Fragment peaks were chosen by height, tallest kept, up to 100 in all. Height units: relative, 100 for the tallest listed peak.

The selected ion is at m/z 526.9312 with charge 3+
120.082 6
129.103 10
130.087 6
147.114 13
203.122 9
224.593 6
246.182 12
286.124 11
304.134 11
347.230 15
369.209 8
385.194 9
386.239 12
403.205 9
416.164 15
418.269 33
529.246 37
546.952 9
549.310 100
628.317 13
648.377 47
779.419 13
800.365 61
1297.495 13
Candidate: LPSAC[Carbamidomethyl]VGDMVMATVK
Conf.: high, 98%
Alternative assignments: none
Molecular formula: C66H115N17O21S3; Calculated mass: 1577.7616 Da; Intensity explained: 85%; Cleavages seen: 9 of 14; Neutral mass: 1577.772 Da; Stretches of unproven order: L1-C5, G7-D8
Annotated peaks:
  129.103 y1-18
  130.087 y1-17
  147.114 y1
  246.182 y2
  286.124 internal-MAT-18
  304.134 internal-MAT
  347.230 y3
  403.205 internal-VMAT
  416.164 internal-PSAC[Carbamidomethyl]
  418.269 y4
  529.246 b5
  549.310 y5
  628.317 b6
  648.377 y6
  779.419 y7
  800.365 b8

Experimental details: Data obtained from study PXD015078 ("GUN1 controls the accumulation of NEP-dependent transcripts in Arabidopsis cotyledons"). The sample is from Arabidopsis thaliana. The sample: strain: Col-0; genotype: wild type; material: seedlings (cotyledons); treatment: lincomycin; time: 6 days after sowing; extract: soluble protein fraction. Digestion enzyme: trypsin. MS instrument: Q Exactive.